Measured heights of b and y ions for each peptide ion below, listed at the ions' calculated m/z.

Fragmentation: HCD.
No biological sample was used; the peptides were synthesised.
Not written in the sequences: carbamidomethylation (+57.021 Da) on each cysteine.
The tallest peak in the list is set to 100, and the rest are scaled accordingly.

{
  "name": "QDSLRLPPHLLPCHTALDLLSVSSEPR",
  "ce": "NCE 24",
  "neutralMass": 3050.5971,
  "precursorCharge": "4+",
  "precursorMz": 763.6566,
  "mz_array": [175.119, 272.172, 401.214, 488.246, 522.783, 575.278, 579.325, 589.310, 612.989, 635.867, 650.684, 674.347, 689.026, 694.375, 726.721, 761.379, 764.409, 793.427, 874.463, 884.471, 891.446, 927.485, 975.523, 987.547, 1033.036, 1089.578],
  "intensity_array": [1, 4, 1, 2, 3, 10, 2, 2, 1, 2, 2, 5, 11, 1, 12, 10, 100, 6, 4, 1, 2, 2, 1, 2, 2, 3],
  "ion": ["y1+", "y2+", "y3+", "y4+", "b9++", "y5+", "b10++", "b15+++", "b16+++", "b11++", "b17+++", "y6+", "b18+++", "y13++", "b19+++", "y7+", "b13++", "b21+++", "y8+", "b24+++", "y16++", "b25+++", "b17++", "y9+", "b18++", "b19++"]
}

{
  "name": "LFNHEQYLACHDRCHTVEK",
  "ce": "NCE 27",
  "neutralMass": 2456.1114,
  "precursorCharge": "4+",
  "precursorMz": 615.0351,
  "mz_array": [147.113, 261.160, 385.185, 394.521, 447.864, 465.235, 466.717, 471.543, 563.593, 591.278, 661.290, 671.293, 694.972, 694.979, 706.812, 707.322, 727.995, 732.994, 763.354, 769.363, 771.009, 782.016, 844.885, 908.914, 932.426, 973.436],
  "intensity_array": [9, 4, 4, 2, 3, 3, 8, 8, 2, 13, 3, 29, 29, 29, 99, 44, 5, 79, 44, 22, 22, 100, 16, 4, 23, 5],
  "ion": ["y1+", "b2+", "b6++", "y9+++", "y10+++", "y7++", "b7++", "y11+++", "y13+++", "y9++", "b15+++", "y10++", "b16+++", "y16+++", "y11++", "b11++", "b17+++", "y17+++", "y12++", "b6+", "b18+++", "y18+++", "y13++", "y14++", "b7+", "y15++"]
}

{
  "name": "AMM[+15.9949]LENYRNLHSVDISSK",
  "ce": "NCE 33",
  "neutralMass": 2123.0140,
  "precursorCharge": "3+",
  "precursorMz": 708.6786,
  "mz_array": [147.113, 203.085, 234.145, 321.177, 350.120, 434.261, 436.727, 513.231, 549.288, 550.291, 648.356, 695.324, 735.388, 766.894, 831.416, 845.887, 872.447, 887.958, 961.475],
  "intensity_array": [100, 54, 54, 67, 36, 58, 22, 20, 47, 28, 23, 23, 79, 27, 66, 25, 31, 94, 73],
  "ion": ["y1+", "b2+", "y2+", "y3+", "b3+", "y4+", "y8++", "b8++", "y5+", "y10++", "y6+", "b11++", "y7+", "y13++", "y14++", "b14++", "y8+", "y15++", "y16++"]
}

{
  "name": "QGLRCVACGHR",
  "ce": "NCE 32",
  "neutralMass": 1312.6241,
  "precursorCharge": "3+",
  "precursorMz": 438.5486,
  "mz_array": [156.593, 175.119, 185.103, 186.087, 265.119, 300.637, 308.155, 312.178, 369.199, 430.187, 455.272, 508.237, 529.230, 564.779, 593.290, 600.267, 615.303, 699.336, 714.372, 785.409, 859.366],
  "intensity_array": [3, 62, 4, 3, 15, 6, 2, 9, 63, 2, 6, 8, 100, 19, 52, 74, 4, 6, 3, 5, 3],
  "ion": ["y2++", "y1+", "y3++", "b2+", "y4++", "y5++", "b5++", "y2+", "y3+", "y7++", "b4+", "y8++", "y4+", "y9++", "y10++", "y5+", "b5+", "y6+", "b6+", "b7+", "y7+"]
}

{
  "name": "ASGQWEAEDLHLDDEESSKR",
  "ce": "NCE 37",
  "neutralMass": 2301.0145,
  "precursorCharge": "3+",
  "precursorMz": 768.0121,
  "mz_array": [159.076, 175.119, 216.098, 303.214, 344.156, 390.246, 477.278, 530.236, 606.321, 608.284, 659.278, 664.826, 722.339, 735.363, 786.860, 822.379, 850.390, 886.900, 913.379, 965.417, 979.940, 1078.501, 1215.560, 1224.528, 1328.644, 1443.671, 1572.714, 1643.751],
  "intensity_array": [38, 46, 11, 7, 12, 7, 28, 10, 22, 46, 2, 16, 9, 41, 8, 24, 44, 16, 2, 86, 11, 100, 53, 2, 14, 9, 6, 5],
  "ion": ["b2+", "y1+", "b3+", "y2+", "b4+", "y3+", "y4+", "b5+", "y5+", "y10++", "b6+", "y11++", "y12++", "y6+", "y13++", "y14++", "y7+", "y15++", "b16++", "y8+", "y16++", "y9+", "y10+", "b11+", "y11+", "y12+", "y13+", "y14+"]
}

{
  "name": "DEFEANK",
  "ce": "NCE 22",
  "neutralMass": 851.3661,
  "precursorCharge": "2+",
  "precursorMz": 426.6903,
  "mz_array": [147.113, 245.077, 261.156, 304.656, 332.193, 392.145, 461.235, 521.188, 608.304],
  "intensity_array": [5, 45, 6, 7, 15, 4, 23, 1, 100],
  "ion": ["y1+", "b2+", "y2+", "y5++", "y3+", "b3+", "y4+", "b4+", "y5+"]
}

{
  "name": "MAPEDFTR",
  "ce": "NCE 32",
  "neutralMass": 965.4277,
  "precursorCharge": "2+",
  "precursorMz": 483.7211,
  "mz_array": [175.119, 203.085, 276.167, 300.138, 382.682, 418.201, 423.235, 429.180, 538.262, 667.305, 764.357, 835.394],
  "intensity_array": [4, 10, 2, 1, 100, 3, 12, 1, 26, 26, 36, 5],
  "ion": ["y1+", "b2+", "y2+", "b3+", "y6++", "y7++", "y3+", "b4+", "y4+", "y5+", "y6+", "y7+"]
}

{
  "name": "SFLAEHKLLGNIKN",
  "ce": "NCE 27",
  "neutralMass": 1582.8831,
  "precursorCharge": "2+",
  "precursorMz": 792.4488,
  "mz_array": [133.061, 235.108, 261.156, 545.304, 548.271, 658.388, 662.375, 675.399, 726.422, 1036.626, 1039.594],
  "intensity_array": [23, 38, 59, 24, 20, 70, 31, 30, 100, 24, 31],
  "ion": ["y1+", "b2+", "y2+", "y5+", "b5+", "y6+", "b12++", "y12++", "b13++", "y9+", "b9+"]
}

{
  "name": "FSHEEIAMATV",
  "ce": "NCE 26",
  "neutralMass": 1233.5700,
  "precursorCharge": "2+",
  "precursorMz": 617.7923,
  "mz_array": [110.071, 118.086, 219.134, 290.171, 473.210, 508.729, 559.253, 630.252, 743.336, 814.373, 945.413, 1016.451],
  "intensity_array": [4, 19, 100, 10, 16, 14, 19, 20, 20, 90, 85, 87],
  "ion": ["H immonium", "y1+", "y2+", "y3+", "b8++", "b9++", "b10++", "b5+", "b6+", "b7+", "b8+", "b9+"]
}